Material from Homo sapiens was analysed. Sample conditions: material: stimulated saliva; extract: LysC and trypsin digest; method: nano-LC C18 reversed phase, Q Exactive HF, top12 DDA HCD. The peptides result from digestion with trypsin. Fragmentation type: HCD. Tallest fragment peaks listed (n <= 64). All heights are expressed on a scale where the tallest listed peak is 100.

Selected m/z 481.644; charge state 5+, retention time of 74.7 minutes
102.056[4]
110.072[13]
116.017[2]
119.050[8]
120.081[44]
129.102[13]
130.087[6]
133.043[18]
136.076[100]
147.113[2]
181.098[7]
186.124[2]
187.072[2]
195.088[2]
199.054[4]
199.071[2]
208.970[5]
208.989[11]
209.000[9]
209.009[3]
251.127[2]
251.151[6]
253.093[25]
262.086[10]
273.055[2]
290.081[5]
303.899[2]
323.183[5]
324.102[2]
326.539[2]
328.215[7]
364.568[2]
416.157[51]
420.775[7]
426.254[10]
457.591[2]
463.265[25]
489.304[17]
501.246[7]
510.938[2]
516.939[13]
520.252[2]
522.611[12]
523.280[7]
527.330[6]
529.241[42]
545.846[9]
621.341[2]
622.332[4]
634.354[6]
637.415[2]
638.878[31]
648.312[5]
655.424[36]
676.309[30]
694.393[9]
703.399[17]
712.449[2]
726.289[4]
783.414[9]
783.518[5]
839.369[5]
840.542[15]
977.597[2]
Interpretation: DHYIFYC[+57.0215]EGELHGKPVRGVK
Assignment confidence: near certain, 99%
Runners-up: none close
Modifications: carbamidomethylation on C7 | Chemical formula: C109H162N30O30S | Theoretical neutral mass: 2403.1794 Da | Intensity explained: 81% | Protein: Lipocalin-1 (LCN1, P31025)
Peak assignments: 147.113 (y1), 655.424 (y6), 328.215 (y6(2+)), 783.518 (y7), 840.542 (y8), 420.775 (y8(2+)), 977.597 (y9), 489.304 (y9(2+)), 326.539 (y9(3+)), 545.846 (y10(2+)), 638.878 (y12(2+)), 426.254 (y12(3+)), 703.399 (y13(2+)), 783.414 (y14(2+)), 522.611 (y14(3+)), 253.093 (b2), 416.157 (b3), 529.241 (b4), 676.309 (b5), 839.369 (b6), 129.102 (y1-18), 130.087 (y1-17), 694.393 (y13-18(2+)), 501.246 (a4), 648.312 (a5), 186.124 (GK internal), 187.072 (EG internal), 195.088 (HG internal), 251.151 (LH internal), 262.086 (C[+57.0215]E-28 internal), 290.081 (C[+57.0215]E internal), 323.183 (HGK internal), 324.102 (YC[+57.0215] internal), 102.056 (Imm-E), 110.072 (Imm-H), 120.081 (Imm-F), 133.043 (Imm-C(cam)), 136.076 (Imm-Y)